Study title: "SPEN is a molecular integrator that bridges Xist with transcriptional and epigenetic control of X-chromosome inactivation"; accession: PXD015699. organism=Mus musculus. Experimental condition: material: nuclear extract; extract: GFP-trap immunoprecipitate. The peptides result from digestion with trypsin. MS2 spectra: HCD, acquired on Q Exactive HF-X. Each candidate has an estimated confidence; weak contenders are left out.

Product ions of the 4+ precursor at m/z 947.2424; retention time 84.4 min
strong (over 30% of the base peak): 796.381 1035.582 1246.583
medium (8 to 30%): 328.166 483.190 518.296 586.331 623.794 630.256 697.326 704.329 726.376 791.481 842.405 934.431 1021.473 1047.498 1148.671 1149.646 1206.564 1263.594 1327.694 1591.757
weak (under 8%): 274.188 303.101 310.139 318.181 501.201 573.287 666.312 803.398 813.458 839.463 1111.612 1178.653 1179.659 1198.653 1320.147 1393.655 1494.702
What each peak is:
726.376 y6
839.463 y7
1035.582 y9
518.296 y9^2+
1148.671 y10
666.312 b13^2+
1591.757 b15
796.381 b15^2+
1047.498 b20^2+
1206.564 b23^2+
842.405 b24^3+
Candidate peptides: {"AALQHAHAHSSGYFITQDSAFGNLILPVLPRLDPE": "good, 90%"}
Calculated mass: 3784.9325 Da | Explained intensity: 37% | Cleavages seen: 9 of 34 | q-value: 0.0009